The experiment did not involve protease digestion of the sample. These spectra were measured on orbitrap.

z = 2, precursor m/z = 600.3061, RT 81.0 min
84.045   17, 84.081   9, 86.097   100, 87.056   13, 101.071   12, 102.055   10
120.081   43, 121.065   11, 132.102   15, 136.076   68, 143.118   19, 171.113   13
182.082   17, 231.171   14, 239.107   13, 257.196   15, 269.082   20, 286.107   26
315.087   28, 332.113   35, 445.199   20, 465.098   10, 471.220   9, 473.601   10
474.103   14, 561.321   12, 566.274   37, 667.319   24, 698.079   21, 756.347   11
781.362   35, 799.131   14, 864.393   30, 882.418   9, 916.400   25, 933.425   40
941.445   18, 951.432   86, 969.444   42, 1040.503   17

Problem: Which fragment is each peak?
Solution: y1 +L = 132.102, y2 +V = 231.171, b4 = 566.274, b5 +T = 667.319, b6 +N = 781.362, b7 +T = 882.418, b8 +S = 969.444, b7-H2O = 864.393, b8-H2O = 951.432, a8 = 941.445, imm. L/I = 86.097, imm. N = 87.056, imm. F = 120.081

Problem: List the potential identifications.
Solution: RFFDTNTSVL
Assignment confidence: 0.99

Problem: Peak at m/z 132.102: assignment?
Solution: mz=132.102; ion=y1; description=the last residue (L), charge 1+